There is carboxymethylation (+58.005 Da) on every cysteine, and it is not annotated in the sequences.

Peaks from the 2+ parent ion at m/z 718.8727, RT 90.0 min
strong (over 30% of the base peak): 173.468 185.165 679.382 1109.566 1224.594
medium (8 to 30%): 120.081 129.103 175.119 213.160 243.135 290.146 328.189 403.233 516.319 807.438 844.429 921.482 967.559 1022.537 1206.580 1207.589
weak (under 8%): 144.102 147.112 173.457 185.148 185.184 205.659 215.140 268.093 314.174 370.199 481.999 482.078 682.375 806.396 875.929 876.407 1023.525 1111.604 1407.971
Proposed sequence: VIDSTNQYLLDR
Estimated probability: 99%
Other contenders: nothing close
PTMs: none
Calculated monoisotopic mass: 1435.7307 Da
Explained intensity: 71%
Backbone bonds with an ion: 10 of 11
Source protein: Bifunctional ligase/repressor BirA (birA, P06709)
Residues: 86-97
Termini: one end was not made by the enzyme
Residues whose order the peaks leave open: V1-I2
Annotated peaks: y1 = 175.119 | a2 = 185.165 | b2 = 213.160 | y2 = 290.146 | b3 = 328.189 | y3 = 403.233 | y4 = 516.319 | y5 = 679.382 | y6 = 807.438 | y7 = 921.482 | y8 = 1022.537 | y9 = 1109.566 | y10-H2O = 1206.580 | y10-NH3 = 1207.589 | y10 = 1224.594

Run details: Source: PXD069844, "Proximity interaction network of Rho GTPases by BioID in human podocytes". The material is from Homo sapiens. Sample conditions: material: immortalized podocytes, streptavidin pulldown; treatment: BioID bait Rac1; genotype: wild type. The digestion used trypsin. Spectra were acquired on Orbitrap Fusion.